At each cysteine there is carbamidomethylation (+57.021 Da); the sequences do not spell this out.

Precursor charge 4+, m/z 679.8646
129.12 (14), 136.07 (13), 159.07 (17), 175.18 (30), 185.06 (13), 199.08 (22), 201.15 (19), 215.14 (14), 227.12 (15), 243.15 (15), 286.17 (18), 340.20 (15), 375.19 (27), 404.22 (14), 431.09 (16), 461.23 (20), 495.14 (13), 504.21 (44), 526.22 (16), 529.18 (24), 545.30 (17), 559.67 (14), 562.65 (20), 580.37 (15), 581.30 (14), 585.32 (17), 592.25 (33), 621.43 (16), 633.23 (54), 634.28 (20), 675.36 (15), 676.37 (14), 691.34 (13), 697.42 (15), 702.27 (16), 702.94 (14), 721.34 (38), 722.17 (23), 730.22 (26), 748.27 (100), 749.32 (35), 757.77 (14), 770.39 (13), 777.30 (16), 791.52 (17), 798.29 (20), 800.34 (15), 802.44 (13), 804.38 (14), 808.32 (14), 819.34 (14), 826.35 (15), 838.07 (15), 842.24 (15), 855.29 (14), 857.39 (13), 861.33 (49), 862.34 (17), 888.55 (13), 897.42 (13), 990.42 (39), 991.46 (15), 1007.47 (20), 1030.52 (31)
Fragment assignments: y_1 = 175.18, y_3 = 375.19, y_4 = 504.21, y_5 = 633.23, y_6 = 748.27, y_7 = 861.33, y_8 = 990.42, y_12(2+) = 702.94, b_2 = 227.12, b_5 = 592.25, b_6 = 721.34, b_9 = 1030.52, y_6-18 = 730.22, b_4-18 = 461.23, b_7-18 = 800.34, b_13-18(2+) = 697.42, a_2 = 199.08, prec-18(4+) = 675.36, y_5 iso1 = 634.28, b_6 iso1 = 722.17, y_6 iso1 = 749.32, y_7 iso1 = 862.34, y_8 iso1 = 991.46
Assignment: LLN(deam)HLEPLVKPGVTTLELDEEAER
Chance of being right: 95%
Could also be: n/a
Modifications: deamidation on N3
Molecular formula: C120H198N30O41
Calculated mass: 2715.4331 Da
Explained intensity: 52%
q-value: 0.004
Protein match: Methionine aminopeptidase (map, Q119F6)
Protein positions: 27-50
Stretches of unproven order: N3-L5, P7-V9, K10-G12, V13-L16, A22-E23

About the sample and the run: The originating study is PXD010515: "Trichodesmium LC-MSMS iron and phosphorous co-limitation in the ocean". Sample species: Trichodesmium erythraeum IMS101. Recorded for this sample: strain: IMS101. Protein digestion was performed with trypsin. MS instrument: Orbitrap Fusion. The fragment scans are low resolution (about ±0.5 m/z).